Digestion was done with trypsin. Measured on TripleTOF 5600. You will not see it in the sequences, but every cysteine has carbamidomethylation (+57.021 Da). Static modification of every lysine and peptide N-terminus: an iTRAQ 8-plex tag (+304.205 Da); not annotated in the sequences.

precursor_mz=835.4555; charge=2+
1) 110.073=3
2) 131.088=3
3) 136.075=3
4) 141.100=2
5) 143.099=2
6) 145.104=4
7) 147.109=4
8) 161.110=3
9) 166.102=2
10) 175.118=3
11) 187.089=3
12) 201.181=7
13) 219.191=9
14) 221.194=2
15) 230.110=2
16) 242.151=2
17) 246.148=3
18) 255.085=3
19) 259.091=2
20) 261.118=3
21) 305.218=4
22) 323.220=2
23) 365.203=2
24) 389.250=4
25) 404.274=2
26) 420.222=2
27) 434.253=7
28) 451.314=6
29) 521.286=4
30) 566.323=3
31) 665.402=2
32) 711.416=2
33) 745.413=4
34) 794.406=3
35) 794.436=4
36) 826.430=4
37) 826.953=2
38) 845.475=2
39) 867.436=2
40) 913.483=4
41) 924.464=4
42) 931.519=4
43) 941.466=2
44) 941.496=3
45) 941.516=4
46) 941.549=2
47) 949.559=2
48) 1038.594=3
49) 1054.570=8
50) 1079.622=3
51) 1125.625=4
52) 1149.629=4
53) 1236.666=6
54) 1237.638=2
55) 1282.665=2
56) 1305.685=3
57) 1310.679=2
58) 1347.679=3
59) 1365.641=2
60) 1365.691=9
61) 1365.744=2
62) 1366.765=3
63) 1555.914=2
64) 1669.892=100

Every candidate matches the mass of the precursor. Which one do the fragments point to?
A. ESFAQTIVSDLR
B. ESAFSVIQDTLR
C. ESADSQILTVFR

ESAFSVIQDTLR, listed as B.

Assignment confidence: 99%
Matched peaks: 175.118: y1, 389.250: y3, 434.253: b1, 521.286: b2, 745.413: y6, 826.430: b5, 826.953: precursor-NH3 2+, 931.519: y8, 1038.594: b7, 1149.629: y10, 1236.666: y11, 1365.691: b10-NH3, 1669.892: precursor